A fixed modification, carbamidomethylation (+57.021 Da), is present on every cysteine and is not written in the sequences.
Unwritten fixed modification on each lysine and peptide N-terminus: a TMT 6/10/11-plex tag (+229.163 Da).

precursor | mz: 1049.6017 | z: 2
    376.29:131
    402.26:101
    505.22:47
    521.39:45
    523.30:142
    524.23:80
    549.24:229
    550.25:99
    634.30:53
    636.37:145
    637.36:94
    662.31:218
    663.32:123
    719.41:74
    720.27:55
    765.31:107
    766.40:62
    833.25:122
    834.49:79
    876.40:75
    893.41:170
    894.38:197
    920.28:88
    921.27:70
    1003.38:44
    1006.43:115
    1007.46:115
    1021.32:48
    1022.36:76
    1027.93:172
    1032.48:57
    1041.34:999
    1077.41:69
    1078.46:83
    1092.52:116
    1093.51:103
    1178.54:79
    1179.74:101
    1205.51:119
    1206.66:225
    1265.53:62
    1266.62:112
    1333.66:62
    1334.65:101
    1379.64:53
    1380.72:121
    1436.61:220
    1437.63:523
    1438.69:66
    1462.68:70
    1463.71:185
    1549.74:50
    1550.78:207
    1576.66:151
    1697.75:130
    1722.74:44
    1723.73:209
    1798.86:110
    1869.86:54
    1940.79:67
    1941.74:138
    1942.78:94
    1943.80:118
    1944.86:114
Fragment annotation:
1041.34: p-NH3++
549.24: b(3)+
1436.61: y(11)+
662.31: b(4)+
893.41: y(5)+
636.37: y(3)+
523.30: y(2)+
376.29: y(1)+
663.32: b(4)+ iso1
833.25: b(6)+
1205.51: b(10)+
1092.52: b(9)+
1006.43: y(6)+
765.31: y(4)+
402.26: b(2)+
550.25: b(3)+ iso1
920.28: b(7)+
1178.54: y(8)+
876.40: y(5)-NH3+
719.41: b(5)+
1462.68: b(12)+
1333.66: b(11)+
1265.53: y(9)+
634.30: a(4)+
1379.64: y(10)+
1549.74: y(12)+
1021.32: b(8)+
505.22: y(2)-H2O+
521.39: a(3)+
1722.74: b(14)+
1003.38: b(8)-H2O+
Peptide candidates:
* ATFIGNSTAIQELFK | near certain, 99%
Modified residues: only the fixed ones
Formula: C91[13C]8H158N20[15N]2O27
Calculated mass: 2097.1876 Da
Error: +0.6 ppm
Bond coverage: 13 of 14
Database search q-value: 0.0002
Neutral mass: 2097.189 Da
Peptide ends: one end was not made by the enzyme

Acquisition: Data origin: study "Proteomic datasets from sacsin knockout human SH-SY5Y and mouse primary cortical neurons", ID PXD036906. Sample: Mus musculus. Proteolysis: trypsin. Tandem mass spectra were obtained by CID. MS2 resolution: low (0.5 m/z tolerance).